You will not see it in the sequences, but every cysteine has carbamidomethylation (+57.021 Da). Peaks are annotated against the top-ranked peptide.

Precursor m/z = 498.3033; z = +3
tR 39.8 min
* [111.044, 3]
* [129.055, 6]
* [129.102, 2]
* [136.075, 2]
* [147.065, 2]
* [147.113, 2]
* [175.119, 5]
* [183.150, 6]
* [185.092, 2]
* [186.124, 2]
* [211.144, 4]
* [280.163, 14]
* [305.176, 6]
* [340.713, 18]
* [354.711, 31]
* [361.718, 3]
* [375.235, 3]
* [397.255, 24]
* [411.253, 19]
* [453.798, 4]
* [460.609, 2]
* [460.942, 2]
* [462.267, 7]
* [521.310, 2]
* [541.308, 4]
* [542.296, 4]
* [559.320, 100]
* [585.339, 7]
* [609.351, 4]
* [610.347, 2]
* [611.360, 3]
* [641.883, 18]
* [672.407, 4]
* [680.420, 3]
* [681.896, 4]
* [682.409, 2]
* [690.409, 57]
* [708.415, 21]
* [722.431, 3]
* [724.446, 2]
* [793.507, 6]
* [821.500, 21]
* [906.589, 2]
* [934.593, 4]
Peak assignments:
175.119: y1
183.150: a2
185.092: internal-PS
211.144: b2
280.163: y5 2+
361.718: b6 2+
375.235: y3
411.253: b7 2+
460.609: y12 3+
460.942: y12 3+ isotope
462.267: y4
521.310: y9 2+
541.308: y5-H2O
542.296: y5-NH3
559.320: y5
585.339: y10 2+
609.351: internal-PLQRN
641.883: y11 2+
672.407: y6
681.896: y12-NH3 2+
690.409: y12 2+
708.415: internal-PLQRNV
722.431: b6
793.507: a7
821.500: b7
Leading candidate: IPLQRNVIPSVTR (almost certain, 99%)
Mods: none | Molecular formula: C66H117N21O18 | Theoretical neutral mass: 1491.8885 Da | Precursor mass error: -0.3 ppm | Source protein: Mitochondrial genome maintenance exonuclease 1 (MGME1, Q9BQP7) | Residues: 123-135 | Organism: Homo sapiens | Residues the ladder does not order: R5-N6, V11-T12

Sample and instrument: Species of origin: Homo sapiens. Cleavage enzyme: trypsin. Precursors were fragmented using HCD.